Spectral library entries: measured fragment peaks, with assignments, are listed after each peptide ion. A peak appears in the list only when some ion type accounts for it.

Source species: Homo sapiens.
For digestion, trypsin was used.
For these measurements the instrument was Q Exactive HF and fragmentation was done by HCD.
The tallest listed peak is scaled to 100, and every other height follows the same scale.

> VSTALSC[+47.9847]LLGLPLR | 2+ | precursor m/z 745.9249
[155.081,1] [int TA-H2O]
[159.115,2] [a2]
[169.097,2] [b2-H2O]
[171.114,2] [int LG]
[173.094,2] [int TA]
[175.120,15] [y1]
[183.150,2] [int LP-CO]
[185.129,2] [int AL]
[187.109,3] [b2]
[201.125,2] [int LS]
[211.147,2] [int LP]
[242.114,3] [int STA-H2O]
[260.124,5] [int STA]
[270.146,8] [b3-H2O]
[331.200,1] [a4]
[341.185,8] [b4-H2O]
[359.195,4] [b4]
[367.245,3] [y3-H2O]
[368.233,6] [y3-NH3]
[373.211,7] [int STAL]
[385.258,100] [y3]
[454.264,3] [b5-H2O]
[465.204,2] [int LSC[+47.9847]L]
[472.278,6] [b5]
[498.345,16] [y4]
[555.364,69] [y5]
[668.448,45] [y6]
[692.300,4] [b7-H2O]
[710.312,2] [b7]
[781.534,11] [y7]
[823.396,2] [b8]
[932.520,1] [y8]
Estimated probability: 90%